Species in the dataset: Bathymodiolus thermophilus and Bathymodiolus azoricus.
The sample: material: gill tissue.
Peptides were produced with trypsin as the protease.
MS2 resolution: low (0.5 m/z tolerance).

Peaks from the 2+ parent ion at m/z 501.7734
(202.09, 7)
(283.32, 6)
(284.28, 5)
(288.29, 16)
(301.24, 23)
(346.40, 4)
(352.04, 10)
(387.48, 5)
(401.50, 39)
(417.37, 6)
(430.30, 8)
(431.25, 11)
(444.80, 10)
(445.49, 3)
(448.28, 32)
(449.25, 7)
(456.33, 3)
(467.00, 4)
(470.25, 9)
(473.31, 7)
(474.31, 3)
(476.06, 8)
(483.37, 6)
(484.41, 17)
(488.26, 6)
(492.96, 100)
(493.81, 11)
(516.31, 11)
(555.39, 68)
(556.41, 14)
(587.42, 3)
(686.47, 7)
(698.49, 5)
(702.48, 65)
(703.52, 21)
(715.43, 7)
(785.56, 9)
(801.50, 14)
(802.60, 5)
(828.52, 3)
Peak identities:
288.29  y2 +IR
387.48  y3 +V
555.39  y5 +PA
702.48  y6 +M[Oxidation]
352.04  y6(2+)
801.50  y7 +V
401.50  y7(2+)
444.80  y8(2+) +S
202.09  b2 +NS
301.24  b3 +V
448.28  b4 +M[Oxidation]
715.43  b7 +PAV
828.52  b8 +I
283.32  b3-H2O
430.30  b4-H2O
431.25  b4-NH3
698.49  b7-NH3
492.96  precursor-H2O(2+)
449.25  b4 isotope
556.41  y5 isotope
703.52  y6 isotope
802.60  y7 isotope
Leading candidate: NSVM[Oxidation]PAVIR
P(correct): 0.99
Runners-up: none close
Mods: oxidation on M4; Formula: C42H75N13O13S; Calculated monoisotopic mass: 1001.5328 Da; Intensity explained: 80%; Backbone bonds with an ion: 7 of 8; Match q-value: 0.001; Observed mass: 1001.532 Da